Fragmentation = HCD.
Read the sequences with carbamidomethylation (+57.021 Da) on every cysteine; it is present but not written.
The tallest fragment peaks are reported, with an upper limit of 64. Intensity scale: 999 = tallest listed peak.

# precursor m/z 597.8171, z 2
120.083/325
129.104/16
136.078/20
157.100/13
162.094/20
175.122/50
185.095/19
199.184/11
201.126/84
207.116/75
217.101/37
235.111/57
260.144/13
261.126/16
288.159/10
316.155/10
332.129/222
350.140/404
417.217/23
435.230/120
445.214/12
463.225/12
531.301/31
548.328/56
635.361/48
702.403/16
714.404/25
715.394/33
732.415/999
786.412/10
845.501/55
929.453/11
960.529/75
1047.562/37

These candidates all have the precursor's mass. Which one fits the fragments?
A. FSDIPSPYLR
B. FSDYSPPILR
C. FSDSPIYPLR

The answer is A. Match counts for b and y ions: 10 for A, 6 for B and 7 for C.

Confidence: 99%
Peak labels:
ion	m/z
y6	732.415
b3	350.140
F immonium	120.083
b3-H2O	332.129
a4	435.230
a2	207.116
y8	960.529
b2	235.111
y4	548.328
y7	845.501
y1	175.122
y5	635.361
b2-H2O	217.101
y9	1047.562
y6-NH3	715.394
y4-NH3	531.301
y6-H2O	714.404
Y immonium	136.078
internal-PS	185.095
internal-PY	261.126
internal-PS-CO	157.100
b4-H2O	445.214
b4	463.225
internal-SDI	316.155